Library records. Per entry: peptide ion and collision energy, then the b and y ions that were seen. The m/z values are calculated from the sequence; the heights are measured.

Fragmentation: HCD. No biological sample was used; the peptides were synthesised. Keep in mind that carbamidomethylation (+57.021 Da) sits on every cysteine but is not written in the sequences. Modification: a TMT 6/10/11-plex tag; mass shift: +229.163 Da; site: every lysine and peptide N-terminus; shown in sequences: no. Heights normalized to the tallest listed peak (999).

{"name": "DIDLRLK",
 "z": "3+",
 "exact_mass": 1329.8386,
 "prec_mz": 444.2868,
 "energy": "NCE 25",
 "peaks": [[345.197, 20, "b1"], [376.276, 20, "y1"], [379.776, 999, "y4^2+"], [421.750, 10, "b5^2+"], [489.360, 20, "y2"], [493.832, 20, "y6^2+"], [573.308, 490, "b3"]]}

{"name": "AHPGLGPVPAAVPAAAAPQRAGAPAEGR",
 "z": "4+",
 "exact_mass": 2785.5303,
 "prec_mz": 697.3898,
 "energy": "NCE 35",
 "peaks": [[175.119, 30, "y1"], [232.140, 90, "y2"], [268.163, 30, "b3^2+"], [296.674, 170, "b4^2+"], [301.207, 40, "b1"], [353.216, 60, "b5^2+"], [381.727, 340, "b6^2+"], [430.253, 80, "b7^2+"], [438.266, 300, "b2"], [479.787, 250, "b8^2+"], [497.599, 30, "y16^3+"], [528.314, 10, "b9^2+"], [529.273, 20, "y5"], [535.319, 10, "b3"], [555.294, 30, "y11^2+"], [563.832, 110, "b10^2+"], [590.813, 20, "y12^2+"], [592.340, 60, "b4"], [599.351, 80, "b11^2+"], [626.331, 40, "y13^2+"], [648.885, 20, "b12^2+"], [661.850, 70, "y14^2+"], [675.704, 30, "y22^3+"], [697.368, 250, "y15^2+"], [705.424, 100, "b5"], [728.369, 20, "y8"], [745.895, 999, "y16^2+"], [762.446, 150, "b6"], [795.429, 110, "y17^2+"], [830.948, 120, "y18^2+"], [859.499, 20, "b7"], [866.466, 100, "y19^2+"], [914.992, 889, "y20^2+"], [958.567, 140, "b8"], [964.527, 30, "y21^2+"], [1013.053, 40, "y22^2+"], [1041.564, 30, "y23^2+"], [1197.694, 20, "b11"], [1296.763, 20, "b12"], [1490.782, 20, "y16"]]}

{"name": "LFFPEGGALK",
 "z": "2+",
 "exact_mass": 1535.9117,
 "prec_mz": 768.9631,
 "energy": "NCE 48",
 "peaks": [[343.254, 999, "b1"], [376.276, 290, "y1"], [489.360, 100, "y2"], [490.323, 390, "b2"], [560.397, 30, "y3"], [617.418, 30, "y4"], [637.391, 80, "b3"], [674.440, 70, "y5"], [803.482, 30, "y6"], [900.535, 70, "y7"], [977.529, 10, "b7"], [1047.604, 10, "y8"]]}

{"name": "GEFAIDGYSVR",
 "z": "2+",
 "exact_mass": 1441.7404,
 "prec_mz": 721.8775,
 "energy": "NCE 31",
 "peaks": [[175.119, 200, "y1"], [274.187, 10, "y2"], [287.192, 50, "b1"], [361.219, 30, "y3"], [416.234, 170, "b2"], [563.303, 100, "b3"], [581.304, 999, "y5"], [634.340, 190, "b4"], [696.331, 50, "y6"], [747.424, 130, "b5"], [809.415, 50, "y7"], [862.451, 819, "b6"], [880.452, 70, "y8"], [919.472, 140, "b7"], [1027.521, 120, "y9"], [1082.536, 80, "b8"], [1156.563, 20, "y10"], [1169.568, 110, "b9"], [1268.636, 60, "b10"]]}

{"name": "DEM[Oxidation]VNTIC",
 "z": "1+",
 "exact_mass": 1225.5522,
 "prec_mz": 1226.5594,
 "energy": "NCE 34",
 "peaks": [[179.048, 70, "y1"], [292.133, 30, "y2"], [345.197, 599, "b1"], [474.240, 999, "b2"], [621.275, 450, "b3"], [720.344, 150, "b4"], [834.386, 250, "b5"], [935.434, 230, "b6"], [1048.518, 70, "b7"]]}

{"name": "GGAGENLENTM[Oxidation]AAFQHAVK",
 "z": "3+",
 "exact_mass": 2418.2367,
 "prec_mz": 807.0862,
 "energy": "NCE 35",
 "peaks": [[287.192, 60, "b1"], [342.224, 250, "y4^2+"], [344.213, 50, "b2"], [376.276, 699, "y1"], [415.250, 180, "b3"], [472.272, 120, "b4"], [475.344, 739, "y2"], [479.787, 40, "y6^2+"], [515.306, 50, "y7^2+"], [546.381, 999, "y3"], [550.824, 40, "y8^2+"], [601.314, 340, "b5"], [674.866, 20, "y10^2+"], [683.440, 649, "y4"], [715.357, 829, "b6"], [811.499, 170, "y5"], [828.441, 440, "b7"], [937.439, 10, "b16^2+"], [957.484, 589, "b8"], [974.493, 30, "y15^2+"], [1022.491, 10, "b18^2+"], [1029.604, 160, "y7"], [1071.527, 300, "b9"], [1100.641, 130, "y8"], [1172.574, 140, "b10"], [1247.677, 10, "y9"], [1319.610, 30, "b11"], [1390.647, 30, "b12"], [1461.684, 30, "b13"], [1736.811, 10, "b15"]]}

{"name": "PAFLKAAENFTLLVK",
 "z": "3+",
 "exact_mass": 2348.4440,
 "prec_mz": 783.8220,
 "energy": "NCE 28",
 "peaks": [[376.276, 899, "y1"], [398.260, 180, "b2"], [475.344, 729, "y2"], [508.339, 220, "b5^2+"], [543.857, 290, "b6^2+"], [545.328, 140, "b3"], [579.376, 490, "b7^2+"], [588.428, 639, "y3"], [643.897, 759, "b8^2+"], [658.413, 70, "b4"], [700.919, 659, "b9^2+"], [774.453, 849, "b10^2+"], [802.560, 549, "y5"], [824.977, 999, "b11^2+"], [846.527, 160, "y11^2+"], [881.519, 729, "b12^2+"], [903.069, 210, "y12^2+"], [938.061, 939, "b13^2+"], [949.628, 220, "y6"], [976.603, 280, "y13^2+"], [987.595, 390, "b14^2+"], [1012.121, 150, "y14^2+"], [1063.671, 310, "y7"], [1192.714, 130, "y8"], [1263.751, 90, "y9"], [1400.830, 50, "b9"]]}

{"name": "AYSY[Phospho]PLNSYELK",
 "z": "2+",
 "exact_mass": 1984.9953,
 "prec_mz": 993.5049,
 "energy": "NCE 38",
 "peaks": [[301.207, 999, "b1"], [376.276, 929, "y1"], [464.271, 769, "b2"], [489.360, 659, "y2"], [551.303, 749, "b3"], [596.842, 30, "y8^2+"], [618.402, 330, "y3"], [781.466, 220, "y4"], [794.332, 400, "b4"], [868.498, 300, "y5"], [891.385, 50, "b5"], [982.541, 260, "y6"], [1004.469, 130, "b6"], [1095.625, 60, "y7"], [1118.512, 120, "b7"], [1192.677, 589, "y8"], [1205.544, 20, "b8"], [1368.607, 20, "b9"], [1435.707, 40, "y9"], [1497.650, 70, "b10"], [1522.739, 50, "y10"], [1610.734, 30, "b11"], [1685.802, 40, "y11"]]}

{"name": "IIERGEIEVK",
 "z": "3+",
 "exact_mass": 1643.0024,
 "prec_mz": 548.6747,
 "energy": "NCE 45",
 "peaks": [[343.254, 679, "b1"], [371.245, 120, "b4^2+"], [376.276, 999, "y1"], [456.338, 490, "b2"], [464.277, 300, "b6^2+"], [475.344, 599, "y2"], [520.819, 50, "b7^2+"], [530.322, 110, "y7^2+"], [585.381, 380, "b3"], [594.843, 40, "y8^2+"], [604.387, 549, "y3"], [651.385, 120, "y9^2+"], [717.471, 190, "y4"], [846.513, 30, "y5"], [903.535, 220, "y6"], [927.546, 90, "b6"], [1169.673, 110, "b8"]]}

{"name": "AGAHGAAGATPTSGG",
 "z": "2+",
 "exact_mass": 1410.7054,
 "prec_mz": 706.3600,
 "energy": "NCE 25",
 "peaks": [[220.093, 50, "y3"], [383.214, 20, "b7^2+"], [411.725, 50, "b8^2+"], [418.193, 999, "y5"], [429.266, 20, "b3"], [447.243, 150, "b9^2+"], [497.767, 420, "b10^2+"], [519.241, 200, "y6"], [546.293, 30, "b11^2+"], [566.325, 90, "b4"], [596.817, 280, "b12^2+"], [623.346, 30, "b5"], [640.333, 200, "b13^2+"], [647.299, 40, "y8"], [668.844, 130, "b14^2+"], [694.383, 90, "b6"], [718.337, 40, "y9"], [765.421, 90, "b7"], [822.442, 60, "b8"], [846.395, 30, "y11"], [893.479, 220, "b9"], [994.527, 799, "b10"]]}